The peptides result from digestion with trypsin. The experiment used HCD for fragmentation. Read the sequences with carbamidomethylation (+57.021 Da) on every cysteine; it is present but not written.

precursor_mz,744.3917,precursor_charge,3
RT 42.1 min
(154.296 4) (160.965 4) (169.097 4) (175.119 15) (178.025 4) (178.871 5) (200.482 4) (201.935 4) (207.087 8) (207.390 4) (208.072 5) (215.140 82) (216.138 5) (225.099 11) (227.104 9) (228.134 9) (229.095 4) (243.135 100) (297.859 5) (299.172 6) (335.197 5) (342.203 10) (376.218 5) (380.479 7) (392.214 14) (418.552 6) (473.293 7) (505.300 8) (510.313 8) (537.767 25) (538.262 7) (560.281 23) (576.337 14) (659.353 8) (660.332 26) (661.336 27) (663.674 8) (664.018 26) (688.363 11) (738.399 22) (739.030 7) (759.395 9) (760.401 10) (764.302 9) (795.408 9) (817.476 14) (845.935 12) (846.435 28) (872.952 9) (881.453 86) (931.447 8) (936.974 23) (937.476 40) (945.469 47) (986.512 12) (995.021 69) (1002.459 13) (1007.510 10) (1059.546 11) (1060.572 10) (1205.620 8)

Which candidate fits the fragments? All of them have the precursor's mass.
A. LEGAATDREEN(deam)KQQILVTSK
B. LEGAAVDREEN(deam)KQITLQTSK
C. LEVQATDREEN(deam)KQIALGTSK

It is C, LEVQATDREEN(deam)KQIALGTSK.

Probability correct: 0.98
Peak annotations:
ion	m/z
a2	215.140
y2-H2O	216.138
internal VQ	228.134
b2	243.135
internal VQA	299.172
y3	335.197
b3	342.203
y4	392.214
y9++	473.293
y5	505.300
y6	576.337
y14++	795.408
y8	817.476
y15++	845.935
y16-NH3++	872.952
y16++	881.453
y17-NH3++	936.974
y17-NH3++ 13C	937.476
y17++	945.469
y18-NH3++	986.512
y18++	995.021
y19++	1059.546